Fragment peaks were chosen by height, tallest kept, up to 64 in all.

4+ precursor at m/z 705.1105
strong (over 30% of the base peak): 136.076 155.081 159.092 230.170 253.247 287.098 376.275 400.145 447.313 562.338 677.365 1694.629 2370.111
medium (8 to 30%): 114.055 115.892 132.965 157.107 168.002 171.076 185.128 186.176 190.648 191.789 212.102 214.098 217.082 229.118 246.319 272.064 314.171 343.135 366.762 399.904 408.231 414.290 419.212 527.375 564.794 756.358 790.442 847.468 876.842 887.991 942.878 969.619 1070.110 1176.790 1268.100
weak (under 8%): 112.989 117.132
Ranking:
1. (+42.01)-AGNDWLNSYLEAILDVGPGLDDAK(+229.16), very likely, 90%
PTMs: acetylation on the N-terminus and a TMT 6/10/11-plex tag on K24; Calculated monoisotopic mass: 2816.4071 Da; Mass error: +2.0 ppm; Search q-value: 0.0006; From protein: Sucrose-phosphate synthase (KIW84_041248, A0A9D4X7K4); Residues: 2-25; Observed mass: 2816.413 Da; Order not shown by the fragments: N3-D4, W5-P18
Matched peaks:
b(1)+ 114.055
immonium Y 136.076
immonium W 159.092
b(2)+ 171.076
internal GPG 212.102
whole tag 230.170
internal GND 287.098
internal LEA 314.171
y(1)+ 376.275
b(4)+ 400.145
y(2)+ 447.313
y(3)+ 562.338
y(4)+ 677.365
y(5)+ 790.442
y(6)+ 847.468

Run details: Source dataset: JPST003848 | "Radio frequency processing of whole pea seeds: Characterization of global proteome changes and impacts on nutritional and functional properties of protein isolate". The analysed material came from Lathyrus oleraceus subsp. oleraceus. Sample conditions: material: seed protein isolate. Protease for the digest: trypsin. Which instrument? Q Exactive.